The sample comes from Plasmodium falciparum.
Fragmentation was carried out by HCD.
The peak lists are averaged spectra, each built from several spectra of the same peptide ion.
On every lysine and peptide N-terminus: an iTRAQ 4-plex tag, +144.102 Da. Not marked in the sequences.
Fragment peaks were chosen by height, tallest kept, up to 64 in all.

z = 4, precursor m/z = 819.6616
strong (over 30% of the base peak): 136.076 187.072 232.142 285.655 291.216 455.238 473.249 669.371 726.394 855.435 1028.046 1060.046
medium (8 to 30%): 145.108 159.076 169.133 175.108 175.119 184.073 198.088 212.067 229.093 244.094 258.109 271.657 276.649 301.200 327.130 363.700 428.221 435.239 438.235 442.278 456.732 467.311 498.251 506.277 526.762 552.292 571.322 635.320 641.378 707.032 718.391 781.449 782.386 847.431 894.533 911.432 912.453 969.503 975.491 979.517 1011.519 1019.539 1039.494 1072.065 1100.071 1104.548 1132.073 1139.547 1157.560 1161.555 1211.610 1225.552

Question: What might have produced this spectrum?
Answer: SPGSPVGEGTGSPPKWQIGEQEFEALM(+15.99)R, probability 99%

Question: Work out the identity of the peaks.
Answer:
b4 473.249
b6 669.371
y16-CH4SO++ 1028.046
y16++ 1060.046
b4-H2O 455.238
b7 726.394
b8 855.435
GE internal 187.072
b1 232.142
y6-CH4SO 718.391
y4 506.277
y6 782.386
y10-CH4SO 1161.555
y15-CH4SO++ 979.517
b9 912.453
y1 175.119
GEG internal 244.094
y5 635.320
y15++ 1011.519
y4-CH4SO 442.278
y16+++ 707.032
y7 911.432
GT internal 159.076
y10 1225.552
y8 1039.494
PPKWQ internal 781.449
PGSPV internal 438.235
y5-CH4SO 571.322
y7-CH4SO 847.431
y18++ 1132.073
y8-CH4SO 975.491
PPK internal 467.311
whole tag 145.108
a6 641.378
y18-CH4SO++ 1100.071
QIGE internal 428.221
b17++ 969.503
y3 435.239
a2 301.200
b12-H2O 1139.547
b12 1157.560
PPKWQI internal 894.533
EQ internal 258.109
b5-H2O 552.292
y9-CH4SO 1104.548

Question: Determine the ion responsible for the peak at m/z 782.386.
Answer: That peak, m/z 782.386, is y6: the last 6 residues (FEALMR), charge 1+.

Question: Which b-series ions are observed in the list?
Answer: b1, b4, b6, b7, b8, b9, b12 and b17.

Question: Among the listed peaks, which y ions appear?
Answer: y1, y3, y4, y5, y6, y7, y8, y10, y15, y16 and y18.